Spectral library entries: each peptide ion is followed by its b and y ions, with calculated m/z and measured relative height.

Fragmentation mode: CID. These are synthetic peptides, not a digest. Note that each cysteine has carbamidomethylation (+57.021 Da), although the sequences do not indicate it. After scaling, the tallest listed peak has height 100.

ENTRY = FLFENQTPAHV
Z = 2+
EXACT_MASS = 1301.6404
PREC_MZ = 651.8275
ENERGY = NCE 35
255.145 [13] (y2)
261.160 [24] (b2)
326.182 [4] (y3)
383.696 [1] (y7 2+)
408.228 [11] (b3)
423.235 [100] (y4)
521.751 [75] (y9 2+)
524.283 [53] (y5)
537.271 [14] (b4)
578.293 [7] (y10 2+)
593.288 [21] (b10 2+)
766.384 [42] (y7)
779.372 [18] (b6)
880.420 [37] (b7)
895.427 [32] (y8)
1042.495 [59] (y9)
1048.510 [2] (b9)

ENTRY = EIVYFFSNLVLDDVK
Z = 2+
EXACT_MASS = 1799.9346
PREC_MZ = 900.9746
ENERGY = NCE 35
342.202 [10] (b3)
361.208 [17] (y3)
458.261 [3] (y8 2+)
476.235 [41] (y4)
505.266 [9] (b4)
589.319 [76] (y5)
648.845 [4] (y11 2+)
652.334 [17] (b5)
688.388 [47] (y6)
730.377 [6] (y12 2+)
779.911 [8] (y13 2+)
799.403 [21] (b6)
801.472 [19] (y7)
836.453 [2] (y14 2+)
886.435 [8] (b7)
915.515 [31] (y8)
1000.477 [5] (b8)
1002.547 [79] (y9)
1113.562 [25] (b9)
1149.615 [100] (y10)
1212.630 [41] (b10)
1296.683 [70] (y11)
1325.714 [24] (b11)
1440.741 [12] (b12)
1459.747 [42] (y12)
1555.768 [5] (b13)
1558.815 [15] (y13)
1654.836 [12] (b14)

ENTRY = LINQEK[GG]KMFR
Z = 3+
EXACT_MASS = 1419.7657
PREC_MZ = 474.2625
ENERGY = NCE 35
175.119 [2] (y1)
227.175 [7] (b2)
322.187 [2] (y2)
341.218 [1] (b3)
412.234 [2] (y5 2+)
453.228 [5] (y3)
540.785 [4] (y7 2+)
581.323 [1] (y4)
598.320 [100] (b5)
654.348 [18] (y9 2+)

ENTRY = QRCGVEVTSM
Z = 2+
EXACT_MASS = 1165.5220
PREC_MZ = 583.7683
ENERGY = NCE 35
237.090 [57] (y2)
285.167 [8] (b2)
338.138 [45] (y3)
365.669 [3] (b6 2+)
415.203 [16] (b7 2+)
437.206 [22] (y4)
445.198 [9] (b3)
465.727 [49] (b8 2+)
502.219 [18] (b4)
509.243 [82] (b9 2+)
519.739 [16] (y9 2+)
566.249 [100] (y5)
601.287 [38] (b5)
665.317 [2] (y6)
722.339 [3] (y7)
730.330 [31] (b6)
829.398 [93] (b7)
882.370 [13] (y8)
930.446 [74] (b8)
1017.478 [8] (b9)

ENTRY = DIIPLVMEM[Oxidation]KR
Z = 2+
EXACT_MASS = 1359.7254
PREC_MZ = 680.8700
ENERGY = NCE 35
229.118 [6] (b2)
342.202 [3] (b3)
405.204 [2] (y6 2+)
450.249 [2] (y3)
510.272 [100] (y8 2+)
552.339 [2] (b5)
566.815 [18] (y9 2+)
579.292 [4] (y4)
623.357 [3] (y10 2+)
651.408 [2] (b6)
710.332 [9] (y5)
809.401 [7] (y6)
922.485 [3] (y7)
1019.538 [44] (y8)

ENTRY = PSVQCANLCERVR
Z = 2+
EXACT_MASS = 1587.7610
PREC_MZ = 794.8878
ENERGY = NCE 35
274.187 [21] (y2)
412.219 [62] (b4)
430.288 [75] (y3)
509.267 [8] (y8 2+)
572.250 [21] (b5)
589.282 [12] (y9 2+)
643.287 [21] (b6)
653.311 [29] (y10 2+)
658.298 [25] (b11 2+)
702.845 [100] (y11 2+)
707.832 [17] (b12 2+)
719.362 [46] (y5)
746.361 [29] (y12 2+)
757.330 [25] (b7)
832.446 [21] (y6)
870.414 [21] (b8)
946.489 [21] (y7)
1017.526 [21] (y8)
1030.444 [8] (b9)
1159.487 [29] (b10)
1177.557 [12] (y9)
1315.588 [25] (b11)
1414.657 [62] (b12)

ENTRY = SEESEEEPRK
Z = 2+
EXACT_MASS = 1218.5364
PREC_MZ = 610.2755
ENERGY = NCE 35
217.082 [28] (b2)
303.214 [4] (y2)
329.680 [2] (y5 2+)
346.124 [20] (b3)
394.201 [3] (y6 2+)
400.267 [99] (y3)
433.157 [7] (b4)
437.717 [27] (y7 2+)
502.238 [100] (y8 2+)
529.309 [51] (y4)
537.223 [7] (b9 2+)
562.199 [26] (b5)
566.759 [14] (y9 2+)
658.352 [63] (y5)
691.242 [11] (b6)
787.394 [32] (y6)
820.284 [13] (b7)
874.427 [71] (y7)
917.337 [1] (b8)
1003.469 [42] (y8)
1073.438 [12] (b9)

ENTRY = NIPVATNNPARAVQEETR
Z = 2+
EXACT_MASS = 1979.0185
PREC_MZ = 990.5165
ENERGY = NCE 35
276.167 [5] (y2)
405.209 [21] (y3)
534.252 [12] (y4)
578.807 [5] (y10 2+)
610.331 [7] (b12 2+)
635.829 [12] (y11 2+)
659.865 [5] (b13 2+)
662.310 [19] (y5)
692.850 [9] (y12 2+)
710.383 [5] (b7)
743.374 [9] (y13 2+)
761.379 [14] (y6)
778.892 [9] (y14 2+)
788.416 [5] (b15 2+)
824.426 [7] (b8)
828.427 [5] (y15 2+)
832.416 [40] (y7)
876.953 [86] (y16 2+)
903.461 [5] (b17 2+)
921.479 [7] (b9)
933.495 [19] (y17 2+)
1148.617 [19] (b11)
1156.607 [9] (y10)
1219.654 [12] (b12)
1270.650 [5] (y11)
1318.723 [21] (b13)
1446.781 [12] (b14)
1575.824 [40] (b15)
1704.866 [100] (b16)
1805.914 [19] (b17)

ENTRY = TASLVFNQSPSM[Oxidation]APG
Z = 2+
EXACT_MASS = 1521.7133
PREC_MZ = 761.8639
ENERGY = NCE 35
244.129 [6] (y3)
260.124 [1] (b3)
373.208 [4] (b4)
391.165 [3] (y4)
472.277 [21] (b5)
478.197 [1] (y5)
575.249 [44] (y6)
619.345 [32] (b6)
662.281 [78] (y7)
733.388 [11] (b7)
790.340 [11] (y8)
861.446 [42] (b8)
904.383 [81] (y9)
948.479 [30] (b9)
1045.531 [1] (b10)
1051.451 [62] (y10)
1132.563 [4] (b11)
1150.520 [12] (y11)
1263.604 [7] (y12)
1279.599 [23] (b12)
1350.636 [100] (y13)

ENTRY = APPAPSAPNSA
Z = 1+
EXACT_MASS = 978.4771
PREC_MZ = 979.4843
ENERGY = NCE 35
388.183 [21] (y4)
459.220 [3] (y5)
521.272 [11] (b6)
546.252 [7] (y6)
592.309 [86] (b7)
643.305 [100] (y7)
714.342 [5] (y8)
803.405 [5] (b9)
811.394 [61] (y9)
890.437 [17] (b10)
908.447 [38] (y10)

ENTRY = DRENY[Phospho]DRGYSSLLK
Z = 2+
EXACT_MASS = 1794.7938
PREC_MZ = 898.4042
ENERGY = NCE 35
272.135 [2] (b2)
373.281 [2] (y3)
401.178 [3] (b3)
460.313 [3] (y4)
462.269 [1] (y8 2+)
515.221 [2] (b4)
519.783 [2] (y9 2+)
547.345 [1] (y5)
625.235 [3] (b9 2+)
641.297 [1] (y10 2+)
668.751 [1] (b10 2+)
698.319 [1] (y11 2+)
710.408 [6] (y6)
712.267 [3] (b11 2+)
758.250 [8] (b5)
762.840 [2] (y12 2+)
767.430 [9] (y7)
768.809 [12] (b12 2+)
825.351 [54] (b13 2+)
840.891 [100] (y13 2+)
873.277 [21] (b6)
923.531 [17] (y8)
1029.379 [4] (b7)
1038.558 [4] (y9)
1086.400 [2] (b8)
1249.463 [3] (b9)
1281.588 [3] (y10)
1336.495 [1] (b10)
1395.630 [1] (y11)
1536.611 [2] (b12)